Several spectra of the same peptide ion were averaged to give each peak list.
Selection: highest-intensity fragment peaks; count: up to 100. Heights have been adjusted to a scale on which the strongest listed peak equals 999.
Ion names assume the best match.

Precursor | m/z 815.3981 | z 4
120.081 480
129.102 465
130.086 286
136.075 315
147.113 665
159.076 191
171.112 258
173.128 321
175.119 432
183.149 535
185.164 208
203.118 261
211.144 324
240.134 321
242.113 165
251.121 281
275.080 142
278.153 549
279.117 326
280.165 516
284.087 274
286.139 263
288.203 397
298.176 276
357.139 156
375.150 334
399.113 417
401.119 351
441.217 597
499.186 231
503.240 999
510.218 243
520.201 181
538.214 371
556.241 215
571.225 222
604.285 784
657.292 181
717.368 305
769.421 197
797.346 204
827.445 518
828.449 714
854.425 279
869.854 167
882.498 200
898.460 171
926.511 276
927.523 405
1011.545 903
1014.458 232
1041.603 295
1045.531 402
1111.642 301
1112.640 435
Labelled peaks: 175.119 is y1 +R; 503.240 is y4 +PAC[Carbamidomethyl]; 604.285 is y5 +T; 717.368 is y6 +I; 854.425 is y7 +H; 1014.458 is y8 +C[Carbamidomethyl]; 869.854 is y14(2+); 171.112 is b2 +IG; 286.139 is b3 +D; 769.421 is b7; 882.498 is b8 +L; 1011.545 is b9 +E; 280.165 is PLS-18 internal; 298.176 is PLS internal; 120.081 is imm. F
Proposed sequence: IGDVVRELEPLSLVNC[Carbamidomethyl]SSEFC[Carbamidomethyl]HITPAC[Carbamidomethyl]R
Probability correct: 90%
Lower-ranked matches: none in contention
Modifications: carbamidomethylation on C16, carbamidomethylation on C21 and carbamidomethylation on C27; Chemical formula: C138H224N40O45S3; Calculated monoisotopic mass: 3257.5631 Da; Matched intensity: 32%; Order not fixed by the main ion series: I1-G2, V4-E7, P10-V14, N15-F20, P25-C27

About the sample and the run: Sample species: Escherichia coli. How were the ions fragmented? By HCD.